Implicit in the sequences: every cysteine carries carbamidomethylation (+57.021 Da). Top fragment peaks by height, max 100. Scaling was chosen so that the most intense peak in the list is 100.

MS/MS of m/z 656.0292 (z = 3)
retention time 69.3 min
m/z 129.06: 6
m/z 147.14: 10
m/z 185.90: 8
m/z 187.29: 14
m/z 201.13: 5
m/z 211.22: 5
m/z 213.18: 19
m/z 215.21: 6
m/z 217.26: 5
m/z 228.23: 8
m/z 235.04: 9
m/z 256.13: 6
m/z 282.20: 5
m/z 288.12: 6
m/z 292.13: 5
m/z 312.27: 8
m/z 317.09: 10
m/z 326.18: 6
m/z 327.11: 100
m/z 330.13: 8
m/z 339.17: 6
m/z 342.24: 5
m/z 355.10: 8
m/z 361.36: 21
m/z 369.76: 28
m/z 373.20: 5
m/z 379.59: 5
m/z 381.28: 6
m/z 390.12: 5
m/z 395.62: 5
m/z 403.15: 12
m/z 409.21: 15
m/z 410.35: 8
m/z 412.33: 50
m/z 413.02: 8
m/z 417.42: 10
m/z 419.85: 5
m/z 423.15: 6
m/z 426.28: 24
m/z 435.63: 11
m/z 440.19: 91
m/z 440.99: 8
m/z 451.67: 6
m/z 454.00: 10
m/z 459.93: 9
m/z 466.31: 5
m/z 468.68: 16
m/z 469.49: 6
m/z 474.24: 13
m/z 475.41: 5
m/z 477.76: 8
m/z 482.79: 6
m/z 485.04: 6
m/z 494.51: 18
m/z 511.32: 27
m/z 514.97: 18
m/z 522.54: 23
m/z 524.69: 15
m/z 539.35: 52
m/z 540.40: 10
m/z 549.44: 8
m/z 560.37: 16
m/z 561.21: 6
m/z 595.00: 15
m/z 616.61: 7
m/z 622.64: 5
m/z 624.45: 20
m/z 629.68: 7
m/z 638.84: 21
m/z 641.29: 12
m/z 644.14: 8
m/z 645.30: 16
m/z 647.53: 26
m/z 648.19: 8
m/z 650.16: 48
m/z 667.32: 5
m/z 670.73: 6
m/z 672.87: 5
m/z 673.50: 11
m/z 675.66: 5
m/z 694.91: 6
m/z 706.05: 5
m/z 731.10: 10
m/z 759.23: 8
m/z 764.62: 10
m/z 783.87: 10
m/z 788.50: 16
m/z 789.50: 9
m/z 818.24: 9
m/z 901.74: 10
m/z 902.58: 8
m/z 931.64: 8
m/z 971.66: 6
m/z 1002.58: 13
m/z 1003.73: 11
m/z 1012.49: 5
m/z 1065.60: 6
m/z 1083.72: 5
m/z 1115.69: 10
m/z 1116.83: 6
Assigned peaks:
650.16: parent-H2O+++
369.76: b6++
647.53: b11++
426.28: b7++
560.37: y6+
788.50: y8+
1002.58: y10+
641.29: b5+
673.50: y7+
1115.69: y11+
147.14: y1+
901.74: y9+ or b17-H2O++
317.09: y3+
789.50: y8+ isotope
1065.60: b9+
561.21: y6+ isotope
1116.83: y11+ isotope
Match: QQNRNPLLTLDIGADGLK
Estimated probability: 0.99
Alternative assignments: n/a
Modifications: none | Elemental formula: C84H144N26O28 | Monoisotopic mass: 1965.0643 Da | Error: +0.7 ppm | Share of listed intensity explained: 21% | Bond coverage: 10 of 17 | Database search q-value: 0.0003 | Residues whose order the peaks leave open: Q1-N5, G13-D15, G16-L17

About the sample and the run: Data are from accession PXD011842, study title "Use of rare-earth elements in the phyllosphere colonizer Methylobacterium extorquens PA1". Sample: Methylorubrum extorquens PA1. Conditions of this sample: strain: PA1; material: bacterial cells; setting: in planta (Arabidopsis thaliana phyllosphere). Proteolytic enzyme: trypsin. Measured on Orbitrap Fusion (HCD). Expect fragment mass errors of up to 0.5 m/z.